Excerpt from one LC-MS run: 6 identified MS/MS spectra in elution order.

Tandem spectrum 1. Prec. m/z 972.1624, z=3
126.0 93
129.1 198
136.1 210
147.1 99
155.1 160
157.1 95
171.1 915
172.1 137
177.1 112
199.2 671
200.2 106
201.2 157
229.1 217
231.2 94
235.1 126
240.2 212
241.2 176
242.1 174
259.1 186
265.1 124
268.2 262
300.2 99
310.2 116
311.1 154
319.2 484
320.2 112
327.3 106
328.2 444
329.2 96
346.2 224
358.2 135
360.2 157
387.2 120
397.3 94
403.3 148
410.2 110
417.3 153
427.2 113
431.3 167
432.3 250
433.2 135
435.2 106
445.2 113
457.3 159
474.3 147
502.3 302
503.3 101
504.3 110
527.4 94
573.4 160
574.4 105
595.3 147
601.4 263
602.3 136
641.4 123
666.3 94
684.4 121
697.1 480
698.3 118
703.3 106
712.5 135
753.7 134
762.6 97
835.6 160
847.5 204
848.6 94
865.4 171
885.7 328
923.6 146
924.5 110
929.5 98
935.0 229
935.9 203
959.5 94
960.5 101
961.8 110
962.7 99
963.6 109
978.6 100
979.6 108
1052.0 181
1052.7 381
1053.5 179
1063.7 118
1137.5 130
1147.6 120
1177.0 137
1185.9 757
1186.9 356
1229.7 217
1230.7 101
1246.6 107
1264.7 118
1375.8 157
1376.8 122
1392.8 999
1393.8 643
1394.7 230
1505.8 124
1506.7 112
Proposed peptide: VVEESPGIYAVTYIPNEEGRHNVNVK at M+1
Chance of being right: 0.85
Other contenders: VVEESPGIYAVTYIPNEEGRHN(deam)VNVK [0.10]
The 1 Da shift has two readings: isotope or deamidation.
What each peak is, assuming the first: 136.1 is imm(Y), 147.1 is y1, 171.1 is a2, 199.2 is b2, 300.2 is a3, 310.2 is b3-18, 328.2 is b3, 360.2 is y3, 457.3 is b4, 573.4 is y5, 641.4 is b6, 697.1 is y12(2+), 753.7 is y13(2+), 885.7 is y15(2+), 923.6 is y8, 924.5 is y8 M+1, 935.0 is y16(2+), 1052.0 is y18(2+), 1052.7 is y9, 1137.5 is y20(2+), 1185.9 is y21(2+), 1392.8 is y12, 1393.8 is y12 M+1, 1505.8 is y13, 1506.7 is y13 M+1

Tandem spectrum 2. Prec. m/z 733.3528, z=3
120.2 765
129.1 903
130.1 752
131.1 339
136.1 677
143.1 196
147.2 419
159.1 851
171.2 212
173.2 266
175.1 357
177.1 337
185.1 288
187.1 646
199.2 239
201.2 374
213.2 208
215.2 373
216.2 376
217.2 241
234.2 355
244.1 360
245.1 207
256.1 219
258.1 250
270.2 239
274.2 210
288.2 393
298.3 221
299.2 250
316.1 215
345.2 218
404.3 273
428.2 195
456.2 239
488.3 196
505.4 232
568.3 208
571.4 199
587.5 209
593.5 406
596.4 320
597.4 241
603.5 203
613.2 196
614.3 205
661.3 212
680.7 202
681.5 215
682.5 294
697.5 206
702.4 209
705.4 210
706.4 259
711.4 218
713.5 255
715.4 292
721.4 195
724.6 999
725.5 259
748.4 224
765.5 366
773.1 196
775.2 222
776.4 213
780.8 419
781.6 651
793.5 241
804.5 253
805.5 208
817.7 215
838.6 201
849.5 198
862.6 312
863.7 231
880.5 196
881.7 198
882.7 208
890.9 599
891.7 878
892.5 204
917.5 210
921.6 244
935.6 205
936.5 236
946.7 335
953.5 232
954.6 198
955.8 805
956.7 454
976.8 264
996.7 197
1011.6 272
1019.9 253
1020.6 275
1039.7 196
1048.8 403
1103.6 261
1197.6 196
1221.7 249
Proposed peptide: TGEEGYLSYERFPYTGLSK at M+1
Chance of being right: 0.99
Other contenders: none
What each peak is: 120.2 is imm(F), 129.1 is y1-18, 136.1 is imm(Y), 147.2 is y1, 159.1 is b2, 234.2 is y2, 270.2 is b3-18, 288.2 is b3, 404.3 is y4, 456.2 is b5-18, 488.3 is y5-17, 505.4 is y5, 724.6 is y12(2+), 748.4 is y7-17, 765.5 is y7, 780.8 is y13(2+), 862.6 is y14(2+), 890.9 is y15(2+), 955.8 is y16(2+), 1048.8 is y18(2+), 1197.6 is y10

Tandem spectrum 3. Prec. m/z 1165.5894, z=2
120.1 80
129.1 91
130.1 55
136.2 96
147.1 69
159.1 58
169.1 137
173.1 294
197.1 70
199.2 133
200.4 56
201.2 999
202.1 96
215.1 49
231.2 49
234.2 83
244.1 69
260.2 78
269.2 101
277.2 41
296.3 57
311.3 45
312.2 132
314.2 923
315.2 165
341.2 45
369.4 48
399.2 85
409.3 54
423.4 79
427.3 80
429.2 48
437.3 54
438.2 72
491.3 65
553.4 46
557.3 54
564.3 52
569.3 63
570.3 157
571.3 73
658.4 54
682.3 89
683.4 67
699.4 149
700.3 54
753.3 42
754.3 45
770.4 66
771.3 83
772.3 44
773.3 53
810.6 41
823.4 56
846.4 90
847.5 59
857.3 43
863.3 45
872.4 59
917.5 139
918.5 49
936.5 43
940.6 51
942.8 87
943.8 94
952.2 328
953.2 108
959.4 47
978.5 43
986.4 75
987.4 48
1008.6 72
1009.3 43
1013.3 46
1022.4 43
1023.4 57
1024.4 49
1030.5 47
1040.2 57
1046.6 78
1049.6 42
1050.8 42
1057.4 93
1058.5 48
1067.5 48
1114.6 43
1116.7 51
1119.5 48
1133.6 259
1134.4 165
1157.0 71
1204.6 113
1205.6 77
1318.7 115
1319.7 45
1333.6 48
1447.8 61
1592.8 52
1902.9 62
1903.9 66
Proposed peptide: TVLIPVDGSENASEAFEFYLK at M+1
Chance of being right: 0.99
Other contenders: none
What each peak is: 120.1 is imm(F), 129.1 is y1-18, 136.2 is imm(Y), 147.1 is y1, 173.1 is a2, 201.2 is b2, 260.2 is y2, 296.3 is b3-18, 314.2 is b3, 399.2 is a4, 409.3 is b4-18, 423.4 is y3, 427.3 is b4, 570.3 is y4, 571.3 is y4 M+1, 682.3 is y5-17, 699.4 is y5, 700.3 is y5 M+1, 846.4 is y6, 847.5 is y6 M+1, 917.5 is y7, 918.5 is y7 M+1, 952.2 is y17(2+), 1008.6 is y18(2+), 1046.6 is y8, 1114.6 is y20(2+), 1133.6 is y9, 1134.4 is y9 M+1, 1204.6 is y10, 1205.6 is y10 M+1, 1318.7 is y11, 1319.7 is y11 M+1, 1447.8 is y12, 1902.9 is y17, 1903.9 is y17 M+1

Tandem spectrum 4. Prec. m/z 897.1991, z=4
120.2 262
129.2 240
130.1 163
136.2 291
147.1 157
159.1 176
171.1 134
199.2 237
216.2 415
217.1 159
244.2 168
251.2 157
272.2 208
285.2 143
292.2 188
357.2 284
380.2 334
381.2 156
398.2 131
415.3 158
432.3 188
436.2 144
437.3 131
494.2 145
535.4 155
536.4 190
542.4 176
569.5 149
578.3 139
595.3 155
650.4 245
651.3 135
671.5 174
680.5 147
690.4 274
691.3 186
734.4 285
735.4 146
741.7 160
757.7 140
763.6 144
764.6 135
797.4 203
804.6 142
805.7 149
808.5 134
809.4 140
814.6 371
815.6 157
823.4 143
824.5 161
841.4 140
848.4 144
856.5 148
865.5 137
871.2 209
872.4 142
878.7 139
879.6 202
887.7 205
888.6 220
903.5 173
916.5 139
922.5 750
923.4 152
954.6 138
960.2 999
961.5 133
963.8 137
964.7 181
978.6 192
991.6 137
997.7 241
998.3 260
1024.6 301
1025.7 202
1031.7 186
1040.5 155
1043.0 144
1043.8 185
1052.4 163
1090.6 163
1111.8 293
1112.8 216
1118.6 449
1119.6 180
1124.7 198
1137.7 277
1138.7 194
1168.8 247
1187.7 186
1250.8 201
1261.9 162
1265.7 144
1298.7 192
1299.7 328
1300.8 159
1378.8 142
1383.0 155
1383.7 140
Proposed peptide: TNTDYIIGADSVLHESDDLFQLIESHEGKPLK at M+1
Chance of being right: 0.99
Other contenders: none
What each peak is: 120.2 is imm(F), 129.2 is y1-18, 136.2 is imm(Y), 147.1 is y1, 216.2 is b2, 357.2 is y3, 432.3 is b4, 542.4 is y5, 595.3 is b5, 671.5 is y6, 808.5 is y7, 922.5 is y25(3+), 960.2 is y26(3+), 978.6 is y17(2+), 1024.6 is y9, 1025.7 is y9 M+1, 1111.8 is y19(2+), 1137.7 is y10, 1138.7 is y10 M+1, 1250.8 is y11 or b12, 1378.8 is y12, 1383.0 is y25(2+)

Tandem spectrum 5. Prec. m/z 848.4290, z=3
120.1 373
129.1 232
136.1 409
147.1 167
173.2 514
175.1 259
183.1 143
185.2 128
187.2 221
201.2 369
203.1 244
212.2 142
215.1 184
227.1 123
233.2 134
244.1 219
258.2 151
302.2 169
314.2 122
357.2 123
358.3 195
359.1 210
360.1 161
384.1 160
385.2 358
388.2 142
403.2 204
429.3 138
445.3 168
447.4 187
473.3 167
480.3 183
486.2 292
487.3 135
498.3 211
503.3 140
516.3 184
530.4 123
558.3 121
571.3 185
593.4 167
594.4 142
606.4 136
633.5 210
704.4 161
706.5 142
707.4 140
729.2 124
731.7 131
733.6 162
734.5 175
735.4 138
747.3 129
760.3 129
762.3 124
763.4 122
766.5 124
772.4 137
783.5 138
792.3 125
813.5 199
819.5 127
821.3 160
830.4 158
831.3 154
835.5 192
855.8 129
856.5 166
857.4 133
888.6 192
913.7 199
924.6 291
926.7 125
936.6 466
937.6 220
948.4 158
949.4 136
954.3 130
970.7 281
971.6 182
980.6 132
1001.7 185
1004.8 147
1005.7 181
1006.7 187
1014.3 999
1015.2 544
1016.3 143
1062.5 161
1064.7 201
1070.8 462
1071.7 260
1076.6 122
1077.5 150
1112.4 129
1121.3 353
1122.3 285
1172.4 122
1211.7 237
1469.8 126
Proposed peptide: SDVTLSNDQLEEFKTELLSAFR at M+1
Chance of being right: 0.99
Other contenders: none
What each peak is: 120.1 is imm(F), 175.1 is y1, 185.2 is b2-18, 203.1 is b2, 302.2 is b3, 385.2 is b4-18, 403.2 is b4, 480.3 is y4, 498.3 is b5-18, 516.3 is b5, 593.4 is y5, 706.5 is y6, 792.3 is y13(2+), 835.5 is y7, 913.7 is y15(2+), 936.6 is y8, 937.6 is y8 M+1, 970.7 is y16(2+), 1014.3 is y17(2+), 1064.7 is y9, 1070.8 is y18(2+), 1121.3 is y19(2+), 1211.7 is y10, 1469.8 is y12

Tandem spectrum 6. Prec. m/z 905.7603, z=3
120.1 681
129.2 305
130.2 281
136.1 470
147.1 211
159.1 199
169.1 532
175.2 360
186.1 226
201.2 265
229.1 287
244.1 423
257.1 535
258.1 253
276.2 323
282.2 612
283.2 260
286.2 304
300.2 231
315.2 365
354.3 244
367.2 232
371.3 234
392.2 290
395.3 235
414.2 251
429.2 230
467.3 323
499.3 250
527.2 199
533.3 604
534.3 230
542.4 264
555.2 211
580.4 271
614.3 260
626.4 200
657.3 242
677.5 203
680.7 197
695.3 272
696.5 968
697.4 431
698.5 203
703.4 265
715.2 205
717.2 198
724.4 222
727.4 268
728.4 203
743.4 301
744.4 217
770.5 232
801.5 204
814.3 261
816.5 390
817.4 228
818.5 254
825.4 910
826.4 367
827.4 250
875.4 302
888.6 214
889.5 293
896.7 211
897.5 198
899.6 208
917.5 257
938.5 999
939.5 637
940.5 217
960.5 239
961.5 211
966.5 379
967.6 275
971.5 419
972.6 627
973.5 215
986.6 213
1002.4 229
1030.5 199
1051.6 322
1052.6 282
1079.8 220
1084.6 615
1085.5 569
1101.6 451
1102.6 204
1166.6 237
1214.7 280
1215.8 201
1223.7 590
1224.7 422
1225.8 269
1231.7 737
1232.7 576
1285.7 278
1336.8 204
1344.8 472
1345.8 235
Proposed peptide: IDYYGGM(ox)DATFQLGDILEYGTSLR at M+1
Chance of being right: 0.99
Other contenders: none
What each peak is: 120.1 is imm(F), 136.1 is imm(Y), 175.2 is y1, 201.2 is a2, 229.1 is b2, 392.2 is b3, 527.2 is a4, 533.3 is y5, 534.3 is y5 M+1, 555.2 is b4, 696.5 is y6, 697.4 is y6 M+1, 816.5 is b7, 817.4 is b7 M+1, 825.4 is y7, 826.4 is y7 M+1, 899.6 is p-18(3+), 938.5 is y8, 939.5 is y8 M+1, 1002.4 is b9, 1051.6 is y9, 1166.6 is y10, 1223.7 is y11, 1224.7 is y11 M+1, 1336.8 is y12

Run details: Species: Exaiptasia diaphana. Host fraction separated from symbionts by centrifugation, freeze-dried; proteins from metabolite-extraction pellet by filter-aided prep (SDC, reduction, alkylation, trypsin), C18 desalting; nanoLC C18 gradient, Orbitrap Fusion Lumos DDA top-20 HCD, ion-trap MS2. Experimental condition: material: host tissue fraction (symbionts removed). The digest was prepared with trypsin. Mass spectrometer: Orbitrap Fusion Lumos. Fragmentation method: HCD. The fragment scans are low resolution (about ±0.5 m/z).